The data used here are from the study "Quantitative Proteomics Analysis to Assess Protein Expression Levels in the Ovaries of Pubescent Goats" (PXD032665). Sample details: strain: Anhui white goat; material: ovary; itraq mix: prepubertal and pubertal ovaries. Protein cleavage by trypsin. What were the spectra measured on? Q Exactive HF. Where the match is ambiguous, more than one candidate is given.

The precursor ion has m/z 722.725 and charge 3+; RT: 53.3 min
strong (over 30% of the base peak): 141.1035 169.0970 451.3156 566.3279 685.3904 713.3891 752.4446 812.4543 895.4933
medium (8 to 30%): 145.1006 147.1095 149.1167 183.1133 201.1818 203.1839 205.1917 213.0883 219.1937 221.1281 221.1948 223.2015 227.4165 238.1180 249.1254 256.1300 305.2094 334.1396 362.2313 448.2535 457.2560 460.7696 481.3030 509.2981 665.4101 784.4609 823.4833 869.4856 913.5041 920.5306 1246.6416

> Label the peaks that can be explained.
| m/z | ion |
|---|---|
| 169.10 | int. PA |
| 238.12 | int. PAS-H2O |
| 256.13 | int. PAS |
| 305.21 | cleaved tag |
| 334.14 | int. FAD |
| 362.23 | b1 |
| 451.32 | y1 |
| 460.77 | y6++ |
| 481.30 | a2 |
| 509.30 | b2 |
| 566.33 | b3 |
| 665.41 | y3 |
| 685.39 | a4 |
| 713.39 | b4 |
| 752.44 | y4 |
| 784.46 | a5 |
| 812.45 | b5 |
| 823.48 | y5 |
| 895.49 | b6-H2O |
| 913.50 | b6 |
| 920.53 | y6 |
| 1246.64 | b9 |

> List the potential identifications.
(itraq8)-GFGFVTFADPASVDK(itraq8)
P(correct): 0.99

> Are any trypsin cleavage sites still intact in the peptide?
No site was missed.

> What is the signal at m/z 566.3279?
The ion b3 accounts for m/z 566.3279: the first 3 residues (GFG), charge 1+.

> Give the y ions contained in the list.
y1, y3, y4, y5 and y6.

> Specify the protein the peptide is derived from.
RRM domain-containing protein (A0A8C2R4E7), residues 13 to 27; it is shared, with other genes numbering 8.